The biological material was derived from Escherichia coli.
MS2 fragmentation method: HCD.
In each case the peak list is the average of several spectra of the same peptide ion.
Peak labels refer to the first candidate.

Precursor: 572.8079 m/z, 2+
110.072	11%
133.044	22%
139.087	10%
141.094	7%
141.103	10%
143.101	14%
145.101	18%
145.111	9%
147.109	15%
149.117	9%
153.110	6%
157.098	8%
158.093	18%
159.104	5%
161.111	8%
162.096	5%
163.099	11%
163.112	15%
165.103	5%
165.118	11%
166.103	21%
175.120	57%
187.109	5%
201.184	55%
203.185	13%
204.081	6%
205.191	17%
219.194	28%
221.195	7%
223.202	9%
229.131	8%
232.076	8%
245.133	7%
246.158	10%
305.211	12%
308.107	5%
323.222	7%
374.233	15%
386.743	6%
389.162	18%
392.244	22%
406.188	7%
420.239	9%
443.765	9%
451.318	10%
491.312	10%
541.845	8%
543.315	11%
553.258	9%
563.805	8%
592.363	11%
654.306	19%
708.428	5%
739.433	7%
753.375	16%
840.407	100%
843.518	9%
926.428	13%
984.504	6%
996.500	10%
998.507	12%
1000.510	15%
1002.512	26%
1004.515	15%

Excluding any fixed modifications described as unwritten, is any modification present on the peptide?
Yes. Modification list: an iTRAQ 8-plex tag on the N-terminus and carbamidomethylation on C5.

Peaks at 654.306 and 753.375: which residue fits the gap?
Here the gap is 99.069, a match for valine (V) with its residue mass of 99.068.

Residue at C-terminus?
Arginine (R)

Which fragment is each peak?
133.044 imm. C(cam), 158.093 y1-NH3, 175.120 y1, 229.131 y2-NH3, 246.158 y2, 305.211 intact tag, 389.162 y3-NH3, 392.244 b1, 406.188 y3, 491.312 b2, 553.258 y4, 563.805 precursor-H2O^2, 592.363 b3, 654.306 y5, 739.433 b4, 753.375 y6

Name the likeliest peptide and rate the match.
[+304.2054]-SVTFC[+57.0215]AR
Estimated probability: 99%

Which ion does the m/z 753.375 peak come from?
The ion observed at m/z 753.375 is y6. It represents the last 6 residues (VTFCAR), charge 1+.

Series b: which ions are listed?
b1, b2, b3 and b4.